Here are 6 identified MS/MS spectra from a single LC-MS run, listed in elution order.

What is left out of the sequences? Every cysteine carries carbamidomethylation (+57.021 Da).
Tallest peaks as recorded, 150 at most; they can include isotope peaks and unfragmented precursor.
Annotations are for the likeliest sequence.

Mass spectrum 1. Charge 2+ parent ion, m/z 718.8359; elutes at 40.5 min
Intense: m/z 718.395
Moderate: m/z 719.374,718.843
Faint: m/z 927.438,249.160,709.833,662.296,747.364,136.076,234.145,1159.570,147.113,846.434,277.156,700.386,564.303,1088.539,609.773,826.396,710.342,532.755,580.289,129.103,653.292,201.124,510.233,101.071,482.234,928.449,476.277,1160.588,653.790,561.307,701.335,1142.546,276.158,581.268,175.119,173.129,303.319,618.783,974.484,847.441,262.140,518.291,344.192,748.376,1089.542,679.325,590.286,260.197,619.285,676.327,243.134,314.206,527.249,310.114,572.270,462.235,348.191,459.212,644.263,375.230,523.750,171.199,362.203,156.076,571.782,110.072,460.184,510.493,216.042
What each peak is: y1 147.113, y2 234.145, y3 362.203, y5 564.303, y6 679.325, y7 826.396, y8 927.438, y9²⁺ 532.755, y11²⁺ 618.783, y12²⁺ 662.296, b2 201.124, b5 510.233, y1-H2O 129.103, y3-H2O 344.192, y9-H2O²⁺ 523.750, y10-H2O²⁺ 581.268, y11-H2O²⁺ 609.773, y12-H2O²⁺ 653.292, a2 173.129, a5 482.234, precursor-H2O²⁺ 709.833, int GN(deam)H 310.114, imm(Q) 101.071, imm(H) 110.072, y11²⁺ M+1 619.285, y12-H2O²⁺ M+1 653.790, y8 M+1 928.449
Putative peptide: LSGN(deam)HTFDTTQSK
How sure: 98%
Lower-ranked matches: n/a
Calculated monoisotopic mass: 1435.6579 Da; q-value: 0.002; Stretches of unproven order: G3-N4

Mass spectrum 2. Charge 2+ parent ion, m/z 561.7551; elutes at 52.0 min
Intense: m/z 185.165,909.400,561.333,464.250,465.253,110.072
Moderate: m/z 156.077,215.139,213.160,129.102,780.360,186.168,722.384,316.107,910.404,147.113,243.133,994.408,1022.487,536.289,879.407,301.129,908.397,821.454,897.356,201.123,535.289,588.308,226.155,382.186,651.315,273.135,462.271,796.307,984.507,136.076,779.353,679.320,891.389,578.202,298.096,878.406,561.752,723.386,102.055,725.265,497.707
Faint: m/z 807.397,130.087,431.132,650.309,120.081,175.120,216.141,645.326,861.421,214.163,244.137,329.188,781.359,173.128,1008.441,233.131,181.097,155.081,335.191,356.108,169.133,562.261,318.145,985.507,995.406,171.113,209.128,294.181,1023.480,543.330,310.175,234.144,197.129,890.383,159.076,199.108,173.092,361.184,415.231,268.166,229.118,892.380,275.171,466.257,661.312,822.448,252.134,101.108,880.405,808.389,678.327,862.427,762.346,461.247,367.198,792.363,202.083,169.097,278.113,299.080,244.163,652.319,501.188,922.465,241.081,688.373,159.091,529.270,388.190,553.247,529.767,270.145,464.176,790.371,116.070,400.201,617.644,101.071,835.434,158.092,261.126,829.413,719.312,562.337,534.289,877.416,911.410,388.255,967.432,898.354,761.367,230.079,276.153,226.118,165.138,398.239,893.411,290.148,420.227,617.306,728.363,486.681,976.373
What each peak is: y1 156.077, y2 316.107, y3 431.132, y4 578.202, y5 725.265, y6 796.307, y7 897.356, y8 994.408, y8²⁺ 497.707, b2 226.155, b4 398.239, b7 807.397, b8 967.432, y2-H2O 298.096, b2-NH3 209.128, b3-NH3 310.175, b7-NH3 790.371, a1 101.108, precursor-NH3²⁺ 553.247, precursor²⁺ 561.752, imm(H) 110.072, imm(F) 120.081, y7 M+1 898.354, y8 M+1 995.406
Putative peptide: KPTAFFDCH
How sure: 99%
Lower-ranked matches: n/a
Calculated monoisotopic mass: 1121.4964 Da; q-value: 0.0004; Stretches of unproven order: none

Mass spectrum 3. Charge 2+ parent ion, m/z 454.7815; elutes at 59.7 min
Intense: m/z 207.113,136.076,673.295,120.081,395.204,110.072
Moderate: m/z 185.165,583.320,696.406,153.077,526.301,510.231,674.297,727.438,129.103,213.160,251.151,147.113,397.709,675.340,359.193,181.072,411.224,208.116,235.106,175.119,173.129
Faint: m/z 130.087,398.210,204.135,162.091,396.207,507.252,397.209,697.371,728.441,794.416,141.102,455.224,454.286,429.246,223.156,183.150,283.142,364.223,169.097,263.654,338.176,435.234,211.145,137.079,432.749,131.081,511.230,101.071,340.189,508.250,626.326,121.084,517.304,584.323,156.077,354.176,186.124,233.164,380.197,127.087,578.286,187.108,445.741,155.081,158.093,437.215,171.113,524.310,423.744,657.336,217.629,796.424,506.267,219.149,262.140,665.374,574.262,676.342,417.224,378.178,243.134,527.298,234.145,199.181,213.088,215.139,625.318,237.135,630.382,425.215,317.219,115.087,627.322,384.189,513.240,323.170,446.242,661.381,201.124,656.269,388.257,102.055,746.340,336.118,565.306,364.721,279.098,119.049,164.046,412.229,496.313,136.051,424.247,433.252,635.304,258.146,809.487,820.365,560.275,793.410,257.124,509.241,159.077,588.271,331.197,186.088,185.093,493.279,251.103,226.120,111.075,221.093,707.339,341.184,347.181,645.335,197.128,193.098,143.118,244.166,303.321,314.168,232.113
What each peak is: y1 147.113, y2 204.135, y5 429.246, y6 526.301, y6²⁺ 263.654, y7 583.320, y8 696.406, y9 809.487, b2 213.160, y1-H2O 129.103, y1-NH3 130.087, y2-H2O 186.124, y2-NH3 187.108, y3-NH3 258.146, y8-NH3²⁺ 340.189, a2 185.165, y7 M+1 584.323
Putative peptide: VLIGPPGAGK
How sure: 98%
Lower-ranked matches: n/a
Calculated monoisotopic mass: 907.5491 Da; Stretches of unproven order: P6-A8

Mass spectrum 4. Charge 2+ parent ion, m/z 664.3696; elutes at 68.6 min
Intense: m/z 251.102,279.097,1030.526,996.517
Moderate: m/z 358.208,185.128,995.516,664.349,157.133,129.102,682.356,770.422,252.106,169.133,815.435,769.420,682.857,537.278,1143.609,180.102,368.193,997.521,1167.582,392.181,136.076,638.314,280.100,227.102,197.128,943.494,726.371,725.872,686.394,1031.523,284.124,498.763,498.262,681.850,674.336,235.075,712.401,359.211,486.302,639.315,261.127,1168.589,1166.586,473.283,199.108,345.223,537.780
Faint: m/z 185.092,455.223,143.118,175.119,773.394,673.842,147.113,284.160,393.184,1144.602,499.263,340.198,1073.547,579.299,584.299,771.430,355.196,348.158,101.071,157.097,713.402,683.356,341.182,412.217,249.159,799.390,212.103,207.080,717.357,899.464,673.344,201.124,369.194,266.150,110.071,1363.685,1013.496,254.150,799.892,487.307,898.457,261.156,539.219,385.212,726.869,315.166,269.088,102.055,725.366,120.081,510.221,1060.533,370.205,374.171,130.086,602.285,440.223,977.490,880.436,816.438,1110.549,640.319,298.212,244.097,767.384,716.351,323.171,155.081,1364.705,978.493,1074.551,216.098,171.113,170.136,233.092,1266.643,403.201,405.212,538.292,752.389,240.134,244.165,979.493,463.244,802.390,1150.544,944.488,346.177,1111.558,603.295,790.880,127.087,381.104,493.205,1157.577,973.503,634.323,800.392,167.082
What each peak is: y1 175.119, y3 345.223, y4 473.283, y6 686.394, y7 815.435, y8 943.494, y9 1030.526, y10 1143.609, b2 185.128, b3 298.212, y8-H2O²⁺ 463.244, y9-NH3 1013.496, a2 157.133, imm(Q) 101.071, imm(E) 102.055, y7 M+1 816.438, y9 M+1 1031.523
Putative peptide: AIISQENVQGLR
How sure: 99%
Lower-ranked matches: n/a
Calculated monoisotopic mass: 1326.7256 Da; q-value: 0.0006; Stretches of unproven order: A1-I2, N7-V8, G10-L11

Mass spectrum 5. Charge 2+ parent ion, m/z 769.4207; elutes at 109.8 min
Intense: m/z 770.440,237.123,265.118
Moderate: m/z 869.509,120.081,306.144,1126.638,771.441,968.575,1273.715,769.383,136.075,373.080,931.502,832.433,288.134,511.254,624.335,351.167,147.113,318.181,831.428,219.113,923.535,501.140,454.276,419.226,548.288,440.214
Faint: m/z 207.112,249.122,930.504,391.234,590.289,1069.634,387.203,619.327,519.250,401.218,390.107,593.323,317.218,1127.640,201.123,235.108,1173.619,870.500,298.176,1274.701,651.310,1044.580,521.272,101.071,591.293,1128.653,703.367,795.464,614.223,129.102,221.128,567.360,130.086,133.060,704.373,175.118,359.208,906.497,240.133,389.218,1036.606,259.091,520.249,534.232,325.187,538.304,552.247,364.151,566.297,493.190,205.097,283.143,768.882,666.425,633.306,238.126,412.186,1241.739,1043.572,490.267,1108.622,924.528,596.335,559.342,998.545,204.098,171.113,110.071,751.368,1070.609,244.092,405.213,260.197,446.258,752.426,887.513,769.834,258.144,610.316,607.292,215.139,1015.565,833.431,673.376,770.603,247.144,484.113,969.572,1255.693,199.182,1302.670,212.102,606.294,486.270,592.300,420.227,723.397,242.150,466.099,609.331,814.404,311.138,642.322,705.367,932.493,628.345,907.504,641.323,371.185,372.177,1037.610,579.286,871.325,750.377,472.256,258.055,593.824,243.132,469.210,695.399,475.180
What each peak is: y1 147.113, y2 260.197, y4 446.258, y5 559.342, y6 673.376, y8 869.509, y9 968.575, y10 1069.634, y11 1126.638, y12 1273.715, b2 265.118, b3 412.186, b4 469.210, y1-H2O 129.102, y1-NH3 130.086, y7-H2O 752.426, y11-H2O 1108.622, y12-H2O 1255.693, y12-H2O²⁺ 628.345, b5-H2O 552.247, b6-H2O 651.310, b7-H2O 750.377, a2 237.123, int GTV-H2O 240.133, int GTV 258.144, int FGT-H2O 288.134, int FGT 306.144, int PNL 325.187, int FGTV 405.213, int PNLD 440.214, int PNLDA 511.254, int PNLDAI 624.335, imm(F) 120.081, imm(Y) 136.075, a2 M+1 238.126, y9 M+1 969.572, y11 M+1 1127.640, y11 M+2 1128.653
Putative peptide: TYFGTVVPNLDAIK
How sure: 99%
Lower-ranked matches: n/a
Calculated monoisotopic mass: 1536.8188 Da; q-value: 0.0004; Stretches of unproven order: T1-Y2, V7-P8, D11-A12

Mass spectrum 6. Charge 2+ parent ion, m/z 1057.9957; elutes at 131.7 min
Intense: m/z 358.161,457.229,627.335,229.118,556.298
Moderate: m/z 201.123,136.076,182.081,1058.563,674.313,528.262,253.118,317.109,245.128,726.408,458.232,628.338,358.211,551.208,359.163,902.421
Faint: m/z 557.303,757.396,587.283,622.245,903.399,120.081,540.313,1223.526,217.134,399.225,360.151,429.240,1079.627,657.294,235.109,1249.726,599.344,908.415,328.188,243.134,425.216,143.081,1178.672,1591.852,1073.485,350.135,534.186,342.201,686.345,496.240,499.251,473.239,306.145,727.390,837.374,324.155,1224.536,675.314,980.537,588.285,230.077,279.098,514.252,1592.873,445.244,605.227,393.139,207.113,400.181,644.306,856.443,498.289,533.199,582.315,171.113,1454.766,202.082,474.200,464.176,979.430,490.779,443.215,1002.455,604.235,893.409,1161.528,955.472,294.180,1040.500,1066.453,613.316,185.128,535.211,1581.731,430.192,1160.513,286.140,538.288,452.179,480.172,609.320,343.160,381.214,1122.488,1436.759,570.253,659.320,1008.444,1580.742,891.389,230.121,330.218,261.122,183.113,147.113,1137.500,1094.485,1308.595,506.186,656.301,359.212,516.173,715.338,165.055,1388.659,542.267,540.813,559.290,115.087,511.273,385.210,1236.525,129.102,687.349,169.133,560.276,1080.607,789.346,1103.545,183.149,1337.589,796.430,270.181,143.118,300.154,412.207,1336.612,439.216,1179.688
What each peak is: y1 182.081, y2 253.118, y3 324.155, b2 229.118, b3 358.161, b4 457.229, b5 556.298, b6 627.335, b7 726.408, b9 955.472, y2-H2O 235.109, y3-H2O 306.145, b4-H2O 439.216, b5-H2O 538.288, b6-H2O 609.320, a2 201.123, a6 599.344, int AA-CO 115.087, int AA 143.081, int VA-CO 143.118, int VA 171.113, int SN 202.082, int PF-CO 217.134, int ND 230.077, int IE 243.134, int PF 245.128, int VVA 270.181, int DY 279.098, int SND 317.109, int EVV 328.188, int IEV 342.201, int DYA 350.135, int PFI 358.211, int NDY 393.139, int EVVA 399.225, int AVND 400.181, int ISND 430.192, int PFIS 445.244, int NDYA 464.176, int DPFI 473.239, int NDPF 474.200, int SNDY 480.172, int PFISN 559.290, int PFISND 674.313, imm(F) 120.081, imm(Y) 136.076, b2 M+1 230.121, b3 M+1 359.163, int PFI M+1 359.212, b4 M+1 458.232, b5 M+1 557.303, b6 M+1 628.338, int PFISND M+1 675.314
Putative peptide: DIEVVAVNDPFISNDYAAY
How sure: 99%
Lower-ranked matches: n/a
Calculated monoisotopic mass: 2113.9844 Da; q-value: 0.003; Stretches of unproven order: D1-I2, N8-D9, P10-Y16

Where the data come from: Enzymatic digestion was performed using trypsin. Fragmentation was done with HCD.